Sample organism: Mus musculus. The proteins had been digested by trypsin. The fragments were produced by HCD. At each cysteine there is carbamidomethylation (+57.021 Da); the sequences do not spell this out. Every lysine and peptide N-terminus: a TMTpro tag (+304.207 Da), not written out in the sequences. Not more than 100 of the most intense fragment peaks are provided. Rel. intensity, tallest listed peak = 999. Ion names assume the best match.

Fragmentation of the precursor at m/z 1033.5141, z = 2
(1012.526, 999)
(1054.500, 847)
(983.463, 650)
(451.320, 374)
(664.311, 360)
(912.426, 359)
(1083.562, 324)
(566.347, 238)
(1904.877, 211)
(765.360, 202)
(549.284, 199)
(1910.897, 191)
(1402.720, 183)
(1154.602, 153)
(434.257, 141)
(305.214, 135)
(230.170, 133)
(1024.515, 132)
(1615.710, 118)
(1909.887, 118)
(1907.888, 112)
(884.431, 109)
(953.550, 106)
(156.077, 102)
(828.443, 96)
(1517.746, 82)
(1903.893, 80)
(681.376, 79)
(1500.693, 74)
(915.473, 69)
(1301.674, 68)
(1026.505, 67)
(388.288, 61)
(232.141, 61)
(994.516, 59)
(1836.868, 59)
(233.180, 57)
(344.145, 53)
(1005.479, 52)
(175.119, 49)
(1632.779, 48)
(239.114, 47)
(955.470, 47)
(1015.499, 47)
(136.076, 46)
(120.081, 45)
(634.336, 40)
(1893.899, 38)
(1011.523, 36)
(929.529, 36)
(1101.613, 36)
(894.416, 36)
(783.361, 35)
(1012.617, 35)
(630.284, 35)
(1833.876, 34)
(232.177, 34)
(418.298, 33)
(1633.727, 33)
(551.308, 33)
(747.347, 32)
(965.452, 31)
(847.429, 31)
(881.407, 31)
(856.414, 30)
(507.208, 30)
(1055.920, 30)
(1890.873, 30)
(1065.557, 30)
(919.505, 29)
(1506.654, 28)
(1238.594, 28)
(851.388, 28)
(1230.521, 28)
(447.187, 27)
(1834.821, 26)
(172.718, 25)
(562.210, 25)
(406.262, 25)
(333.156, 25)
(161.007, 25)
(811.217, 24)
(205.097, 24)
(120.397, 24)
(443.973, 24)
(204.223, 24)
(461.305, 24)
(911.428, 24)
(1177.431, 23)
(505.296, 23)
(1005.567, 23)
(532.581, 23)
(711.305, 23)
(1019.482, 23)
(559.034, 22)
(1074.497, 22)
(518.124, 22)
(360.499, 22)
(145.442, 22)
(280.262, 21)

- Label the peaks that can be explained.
  y1 at 451.320, y2 at 566.347, y3 at 681.376, y4 at 828.443, y5 at 915.473, y6 at 1012.526, y7 at 1083.562, y8 at 1154.602, y9 at 1301.674, y10 at 1402.720, y11 at 1517.746, y12 at 1632.779, b1 at 434.257, b2 at 549.284, b3 at 664.311, b4 at 765.360, b5 at 912.426, b6 at 983.463, b7 at 1054.500, b9 at 1238.594, b11 at 1500.693, b12 at 1615.710, y6-H2O at 994.516, y7-H2O at 1065.557, b4-H2O at 747.347, b5-H2O at 894.416, b6-H2O at 965.452, a1 at 406.262, a5 at 884.431, a6 at 955.470, a7 at 1026.505, parent-H2O++ at 1024.515, internal PSFD at 447.187, immonium F at 120.081, cleaved tag at 305.214

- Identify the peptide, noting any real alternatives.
  EDDTFAAPSFDDK (confidence 99%)

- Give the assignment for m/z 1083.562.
  The peak at m/z 1083.562 is assigned to y7, which represents the last 7 residues (APSFDDK), charge 1+.